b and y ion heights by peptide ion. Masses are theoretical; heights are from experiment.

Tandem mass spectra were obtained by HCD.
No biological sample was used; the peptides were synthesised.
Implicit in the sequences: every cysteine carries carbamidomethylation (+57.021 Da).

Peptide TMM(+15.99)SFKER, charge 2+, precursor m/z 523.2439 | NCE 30
175.119 100.0 <y1>
233.095 33.0 <b2>
380.131 9.0 <b3>
407.200 82.0 <y6(2+)>
432.257 17.0 <y3>
472.720 60.0 <y7(2+)>
579.325 24.0 <y4>
666.357 93.0 <y5>
813.392 77.0 <y6>

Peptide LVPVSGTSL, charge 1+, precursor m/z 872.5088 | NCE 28
213.160 3.0 <b2>
219.134 2.0 <y2>
310.213 4.0 <b3>
409.281 2.0 <b4>
464.235 10.0 <y5>
496.313 3.0 <b5>
553.334 2.0 <b6>
654.382 4.0 <b7>
660.356 100.0 <y7>
741.414 2.0 <b8>
759.425 2.0 <y8>

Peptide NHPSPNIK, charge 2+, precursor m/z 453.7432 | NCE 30
147.113 14.0 <y1>
252.109 82.0 <b2>
260.197 5.0 <y2>
328.192 4.0 <y6(2+)>
396.722 10.0 <y7(2+)>
471.293 32.0 <y4>
558.325 6.0 <y5>
647.290 7.0 <b6>
655.377 100.0 <y6>
760.374 4.0 <b7>

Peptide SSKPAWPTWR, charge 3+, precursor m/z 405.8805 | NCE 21
175.071 7.0 <b2>
175.119 3.0 <y1>
280.153 77.0 <y4(2+)>
303.166 1.0 <b3>
329.171 27.0 <b6(2+)>
361.198 10.0 <y2>
373.193 1.0 <y5(2+)>
377.698 1.0 <b7(2+)>
457.238 2.0 <y7(2+)>
462.246 26.0 <y3>
471.256 23.0 <b5>
521.285 4.0 <y8(2+)>
559.299 100.0 <y4>
564.801 2.0 <y9(2+)>
657.336 23.0 <b6>

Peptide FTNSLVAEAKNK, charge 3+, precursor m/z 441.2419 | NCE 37
147.113 18.6 <y1>
230.648 5.7 <y4(2+)>
249.123 28.6 <b2>
261.156 72.9 <y2>
330.687 8.6 <y6(2+)>
363.166 7.1 <b3>
380.222 5.7 <y7(2+)>
389.251 38.6 <y3>
450.198 15.7 <b4>
460.288 65.7 <y4>
480.280 2.9 <y9(2+)>
537.301 2.9 <y10(2+)>
563.282 2.9 <b5>
589.330 32.9 <y5>
660.367 100.0 <y6>
759.436 52.9 <y7>
872.520 11.4 <y8>
959.552 10.0 <y9>

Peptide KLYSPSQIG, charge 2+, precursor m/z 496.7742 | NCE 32
189.123 31.0 <y2>
242.186 5.0 <b2>
295.171 2.0 <b5(2+)>
338.687 5.0 <b6(2+)>
402.716 2.0 <b7(2+)>
405.250 15.0 <b3>
492.282 35.0 <b4>
501.267 5.0 <y5>
588.299 3.0 <y6>
589.334 4.0 <b5>
676.366 25.0 <b6>
804.425 100.0 <b7>

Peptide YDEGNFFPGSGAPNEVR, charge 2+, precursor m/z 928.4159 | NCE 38
175.119 11.0 <y1>
274.187 14.0 <y2>
279.098 10.0 <b2>
403.230 1.0 <y3>
408.140 4.0 <b3>
614.326 14.0 <y5>
685.363 2.0 <y6>
726.273 2.0 <b6>
742.384 7.0 <y7>
829.416 5.0 <y8>
886.438 9.0 <y9>
983.490 100.0 <y10>
1130.559 20.0 <y11>
1277.627 5.0 <y12>

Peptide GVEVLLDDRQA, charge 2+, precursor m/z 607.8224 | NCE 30
157.097 49.0 <b2>
218.114 2.0 <y2>
286.140 77.0 <b3>
359.180 2.0 <y6(2+)>
374.215 12.0 <y3>
385.208 38.0 <b4>
415.722 3.0 <y7(2+)>
489.242 39.0 <y4>
498.292 16.0 <b5>
579.312 2.0 <y10(2+)>
604.269 69.0 <y5>
611.376 3.0 <b6>
717.353 100.0 <y6>
830.437 95.0 <y7>
841.430 2.0 <b8>
929.505 30.0 <y8>
997.531 3.0 <b9>
1058.548 15.0 <y9>

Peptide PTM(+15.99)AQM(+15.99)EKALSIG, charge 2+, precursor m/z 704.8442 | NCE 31
189.123 48.0 <y2>
199.108 38.0 <b2>
276.155 24.0 <y3>
346.143 32.0 <b3>
389.239 9.0 <y4>
417.180 34.0 <b4>
510.728 85.0 <b9(2+)>
532.276 100.0 <y10(2+)>
545.239 59.0 <b5>
567.270 44.0 <b10(2+)>
588.372 10.0 <y6>
610.786 72.0 <b11(2+)>
667.328 21.0 <b12(2+)>
717.414 11.0 <y7>
821.317 33.0 <b7>
864.450 16.0 <y8>
949.412 19.0 <b8>
1020.449 13.0 <b9>
1063.545 17.0 <y10>
1133.533 19.0 <b10>
1210.581 12.0 <y11>
1220.565 13.0 <b11>

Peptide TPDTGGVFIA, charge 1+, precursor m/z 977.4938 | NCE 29
314.135 45.0 <b3>
415.182 22.0 <b4>
529.225 32.0 <b6>
628.294 100.0 <b7>
775.362 47.0 <b8>
888.446 19.0 <b9>

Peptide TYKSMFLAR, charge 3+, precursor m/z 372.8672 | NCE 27
175.119 30.0 <y1>
180.124 3.0 <y3(2+)>
246.156 70.0 <y2>
253.658 3.0 <y4(2+)>
265.118 5.0 <b2>
319.178 12.0 <y5(2+)>
359.240 100.0 <y3>
393.213 4.0 <b3>
426.742 16.0 <y7(2+)>
480.245 10.0 <b4>
506.309 53.0 <y4>
508.273 7.0 <y8(2+)>
611.286 10.0 <b5>
637.349 11.0 <y5>
724.381 50.0 <y6>
758.354 6.0 <b6>
852.476 2.0 <y7>